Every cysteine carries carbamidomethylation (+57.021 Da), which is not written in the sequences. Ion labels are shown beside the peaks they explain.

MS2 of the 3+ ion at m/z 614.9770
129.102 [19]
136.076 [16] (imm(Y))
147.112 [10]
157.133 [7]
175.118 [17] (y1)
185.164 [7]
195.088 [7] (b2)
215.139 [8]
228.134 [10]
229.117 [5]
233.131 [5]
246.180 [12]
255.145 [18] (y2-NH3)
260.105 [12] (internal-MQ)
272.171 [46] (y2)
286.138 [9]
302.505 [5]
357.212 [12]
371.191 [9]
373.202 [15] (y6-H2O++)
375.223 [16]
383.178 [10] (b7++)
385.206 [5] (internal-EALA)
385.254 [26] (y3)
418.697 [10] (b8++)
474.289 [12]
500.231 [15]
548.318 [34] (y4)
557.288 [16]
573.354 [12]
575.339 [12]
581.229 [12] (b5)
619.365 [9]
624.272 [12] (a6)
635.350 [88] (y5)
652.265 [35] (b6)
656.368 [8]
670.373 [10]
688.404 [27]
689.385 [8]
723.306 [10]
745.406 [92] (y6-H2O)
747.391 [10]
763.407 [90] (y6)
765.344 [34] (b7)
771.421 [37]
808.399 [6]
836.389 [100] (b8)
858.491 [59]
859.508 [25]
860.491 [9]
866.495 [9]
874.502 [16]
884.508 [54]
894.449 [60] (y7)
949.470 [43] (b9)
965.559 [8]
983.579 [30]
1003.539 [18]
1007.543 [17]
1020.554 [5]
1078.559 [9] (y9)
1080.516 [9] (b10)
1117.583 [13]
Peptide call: GHEQEALALMQSYLPR [99%]
Chemical formula: C80H127N23O25S
Calculated monoisotopic mass: 1841.9094 Da
Precursor error: -0.1 ppm
Explained intensity: 58%
Cleavages seen: 12 of 15
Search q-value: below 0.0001
Probably mixed in: LTLKAEDLVLGDVVEVK/3 at m/z 614.36, with 147.112 y1; 215.139 b2; 246.180 y2; 375.223 y3; 474.289 y4; 771.421 b7; 858.491 y8; 884.508 b8; 983.579 b9

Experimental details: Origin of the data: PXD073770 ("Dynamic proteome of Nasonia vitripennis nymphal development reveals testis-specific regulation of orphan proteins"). The sample was sourced from Nasonia vitripennis. Digested with trypsin. MS instrument: Q Exactive HF.